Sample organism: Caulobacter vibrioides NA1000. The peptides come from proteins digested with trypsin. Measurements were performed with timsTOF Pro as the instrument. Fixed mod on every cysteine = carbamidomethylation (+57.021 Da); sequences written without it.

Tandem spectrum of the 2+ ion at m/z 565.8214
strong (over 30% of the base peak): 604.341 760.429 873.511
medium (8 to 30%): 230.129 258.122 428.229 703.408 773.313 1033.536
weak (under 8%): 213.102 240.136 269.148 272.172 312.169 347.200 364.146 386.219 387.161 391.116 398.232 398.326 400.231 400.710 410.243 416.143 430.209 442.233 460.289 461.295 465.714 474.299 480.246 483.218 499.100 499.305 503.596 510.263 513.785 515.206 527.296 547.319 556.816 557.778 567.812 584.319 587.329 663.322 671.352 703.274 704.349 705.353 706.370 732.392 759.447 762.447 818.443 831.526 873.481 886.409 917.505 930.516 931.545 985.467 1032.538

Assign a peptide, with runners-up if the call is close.
1. AWIGVGSLATR [0.99]

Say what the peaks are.
230.13: a2
258.12: b2
347.20: y3
400.23: a4
428.23: b4
460.29: y4
499.31: a5
527.30: b5
547.32: y5
556.82: precursor-H2O^2
584.32: b6
604.34: y6
671.35: b7
703.41: y7
760.43: y8
873.51: y9

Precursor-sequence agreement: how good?
The mass error is +3.4 ppm, as the calculated m/z is 565.8195.